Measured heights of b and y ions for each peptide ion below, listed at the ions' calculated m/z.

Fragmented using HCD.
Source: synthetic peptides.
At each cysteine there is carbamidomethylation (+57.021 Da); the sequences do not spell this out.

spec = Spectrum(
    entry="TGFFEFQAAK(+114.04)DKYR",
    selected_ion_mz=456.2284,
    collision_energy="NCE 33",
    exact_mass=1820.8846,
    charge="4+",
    m_z=np.array([159.076, 175.119, 306.145, 338.182, 412.225, 414.219, 447.743, 453.213, 466.277, 483.262, 547.291, 581.304, 582.256, 620.825, 685.347, 729.324, 758.881, 823.442, 894.479, 965.516]),
    abundance=np.array([13, 25, 43, 22, 28, 3, 57, 16, 38, 100, 8, 48, 13, 12, 5, 5, 4, 17, 13, 11]),
    ion=["b2", "y1", "b3", "y2", "y5^2", "y9^3", "y6^2", "b4", "y3", "y7^2", "y8^2", "y4", "b5", "y9^2", "y10^2", "b6", "y11^2", "y5", "y6", "y7"]
)

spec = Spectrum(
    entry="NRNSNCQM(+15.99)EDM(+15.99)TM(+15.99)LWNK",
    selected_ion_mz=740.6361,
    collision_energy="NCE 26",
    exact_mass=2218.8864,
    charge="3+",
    m_z=np.array([147.113, 261.156, 271.151, 373.654, 437.683, 447.235, 472.226, 511.201, 560.319, 575.722, 586.269, 633.235, 673.775, 706.753, 707.354, 737.804, 746.300, 757.277, 808.402, 817.820, 830.795, 874.358, 887.337, 955.438, 980.376, 1021.394, 1070.464, 1150.436, 1199.507, 1346.542]),
    abundance=np.array([31, 100, 18, 29, 31, 66, 17, 44, 39, 16, 56, 27, 25, 7, 26, 6, 40, 9, 35, 18, 37, 58, 28, 30, 18, 7, 49, 5, 49, 15]),
    ion=["y1", "y2", "b2", "b6^2", "b7^2", "y3", "b4", "b8^2", "y4", "b9^2", "b5", "b10^2", "y10^2", "b11^2", "y5", "y11^2", "b6", "b12^2", "y6", "y12^2", "b13^2", "b7", "b14^2", "y7", "b15^2", "b8", "y8", "b9", "y9", "y10"]
)

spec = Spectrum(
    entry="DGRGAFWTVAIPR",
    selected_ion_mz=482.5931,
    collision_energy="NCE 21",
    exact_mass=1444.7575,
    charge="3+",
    m_z=np.array([175.119, 272.172, 278.184, 328.708, 385.256, 395.685, 421.748, 446.209, 456.293, 457.215, 495.743, 531.262, 555.361, 604.284, 656.409, 790.363, 891.411, 990.479, 1061.516]),
    abundance=np.array([1, 11, 12, 5, 22, 11, 2, 19, 100, 2, 6, 4, 44, 18, 22, 22, 22, 2, 2]),
    ion=["y1", "y2", "y5^2", "y6^2", "y3", "b7^2", "y7^2", "b8^2", "y4", "b5", "b9^2", "b10^2", "y5", "b6", "y6", "b7", "b8", "b9", "b10"]
)

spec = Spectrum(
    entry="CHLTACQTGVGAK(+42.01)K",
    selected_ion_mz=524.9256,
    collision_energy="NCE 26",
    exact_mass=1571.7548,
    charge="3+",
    m_z=np.array([147.113, 272.676, 292.136, 298.097, 317.218, 351.711, 372.152, 388.255, 411.181, 415.740, 436.181, 445.277, 486.705, 512.229, 515.216, 544.345, 583.266, 601.367, 702.414, 743.296, 830.473, 871.355, 972.403, 1029.424]),
    abundance=np.array([17, 3, 3, 14, 15, 9, 23, 8, 7, 4, 13, 88, 20, 13, 4, 34, 30, 100, 54, 24, 6, 15, 2, 15]),
    ion=["y1", "y5^2", "b5^2", "b2", "y2", "y7^2", "b6^2", "y3", "b3", "y8^2", "b7^2", "y4", "b8^2", "b4", "b9^2", "y5", "b5", "y6", "y7", "b6", "y8", "b7", "b8", "b9"]
)

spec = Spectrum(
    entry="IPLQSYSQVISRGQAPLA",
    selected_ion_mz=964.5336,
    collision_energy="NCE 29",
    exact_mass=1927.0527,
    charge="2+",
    m_z=np.array([203.139, 211.144, 300.192, 324.228, 371.229, 452.287, 539.319, 712.410, 779.423, 799.442, 814.941, 863.468, 907.992, 912.526, 917.473, 920.010, 1011.595, 1016.541, 1139.653, 1226.685, 1372.758, 1476.781, 1557.838, 1604.839, 1628.875]),
    abundance=np.array([6, 54, 100, 12, 21, 24, 16, 12, 18, 47, 57, 18, 47, 52, 12, 27, 26, 22, 20, 48, 9, 42, 15, 17, 30]),
    ion=["y2", "b2", "y3", "b3", "y4", "b4", "b5", "y7", "b14^2", "y8", "b15^2", "b16^2", "y17^2", "y9", "b8", "b17^2", "y10", "b9", "y11", "y12", "b12", "y14", "b14", "y15", "b15"]
)

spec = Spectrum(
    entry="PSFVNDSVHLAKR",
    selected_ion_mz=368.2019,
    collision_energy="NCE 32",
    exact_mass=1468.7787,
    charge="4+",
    m_z=np.array([175.119, 185.092, 244.171, 270.836, 303.214, 312.701, 332.160, 362.235, 374.251, 405.751, 431.229, 463.264, 487.335, 520.286, 545.272, 624.394, 660.299, 723.462, 810.494]),
    abundance=np.array([39, 31, 2, 2, 10, 100, 35, 17, 53, 16, 11, 15, 85, 4, 3, 52, 1, 5, 2]),
    ion=["y1", "b2", "y4^2", "y7^3", "y2", "y5^2", "b3", "y6^2", "y3", "y7^2", "b4", "y8^2", "y4", "y9^2", "b5", "y5", "b6", "y6", "y7"]
)

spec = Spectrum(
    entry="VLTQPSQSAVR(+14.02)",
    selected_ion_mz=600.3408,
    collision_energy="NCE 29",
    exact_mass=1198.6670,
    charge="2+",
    m_z=np.array([189.135, 213.160, 288.203, 314.207, 359.240, 379.711, 442.266, 443.741, 446.272, 494.265, 550.807, 574.331, 661.363, 758.416, 886.474, 987.522]),
    abundance=np.array([3, 20, 1, 6, 1, 14, 3, 2, 3, 3, 1, 2, 4, 100, 8, 17]),
    ion=["y1", "b2", "y2", "b3", "y3", "y7^2", "b4", "y8^2", "y4", "y9^2", "y10^2", "y5", "y6", "y7", "y8", "y9"]
)

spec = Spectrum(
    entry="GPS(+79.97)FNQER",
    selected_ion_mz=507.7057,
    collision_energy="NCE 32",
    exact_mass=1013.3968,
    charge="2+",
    m_z=np.array([155.081, 175.119, 273.635, 304.162, 322.080, 347.169, 432.220, 479.195, 546.263, 583.191, 693.331, 860.330]),
    abundance=np.array([29, 26, 4, 19, 17, 3, 54, 15, 100, 1, 65, 15]),
    ion=["b2", "y1", "y4^2", "y2", "b3", "y5^2", "y3", "y7^2", "y4", "b5", "y5", "y6"]
)

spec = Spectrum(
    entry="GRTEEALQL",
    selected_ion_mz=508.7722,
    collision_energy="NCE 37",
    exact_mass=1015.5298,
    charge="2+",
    m_z=np.array([132.102, 214.130, 260.160, 315.178, 322.654, 444.220, 573.263, 644.300, 757.384, 885.442]),
    abundance=np.array([14, 3, 5, 1, 2, 9, 49, 100, 35, 8]),
    ion=["y1", "b2", "y2", "b3", "b6^2", "b4", "b5", "b6", "b7", "b8"]
)